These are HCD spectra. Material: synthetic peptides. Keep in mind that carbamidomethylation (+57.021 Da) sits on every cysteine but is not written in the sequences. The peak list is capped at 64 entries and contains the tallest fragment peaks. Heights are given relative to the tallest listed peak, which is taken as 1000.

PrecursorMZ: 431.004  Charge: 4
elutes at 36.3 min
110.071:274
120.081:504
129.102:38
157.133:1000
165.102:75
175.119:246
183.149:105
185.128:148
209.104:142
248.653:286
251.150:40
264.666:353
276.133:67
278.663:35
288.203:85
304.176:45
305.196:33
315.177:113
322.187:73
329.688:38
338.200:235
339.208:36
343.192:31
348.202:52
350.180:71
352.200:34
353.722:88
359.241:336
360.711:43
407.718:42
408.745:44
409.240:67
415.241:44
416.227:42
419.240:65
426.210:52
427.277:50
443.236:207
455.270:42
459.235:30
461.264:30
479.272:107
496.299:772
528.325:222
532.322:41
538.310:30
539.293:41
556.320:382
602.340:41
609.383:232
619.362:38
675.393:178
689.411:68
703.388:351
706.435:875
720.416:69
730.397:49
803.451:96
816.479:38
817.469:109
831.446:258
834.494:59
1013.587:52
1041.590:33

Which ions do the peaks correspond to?
imm. H = 110.071, imm. F = 120.081, a_2 = 157.133, y_1 = 175.119, b_2 = 185.128, internal HA = 209.104, y_4 2+ = 248.653, internal LH = 251.150, internal FQ = 276.133, y_2 = 288.203, y_5 2+ = 305.196, internal TGR = 315.177, internal LHA = 322.187, internal PLH = 348.202, y_6 2+ = 353.722, y_3 = 359.241, y_7-NH3 2+ = 409.240, internal PLHA = 419.240, internal TGRQ = 443.236, internal GRQI = 455.270, y_4 = 496.299, internal PLHAL = 532.322, y_5 = 609.383, y_6-NH3 = 689.411, y_6 = 706.435, y_14-H2O 2+ = 816.479, y_7-NH3 = 817.469, y_7 = 834.494

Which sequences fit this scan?
AITGRQIFQPLHALR
Certainty: high

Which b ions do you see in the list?
b2.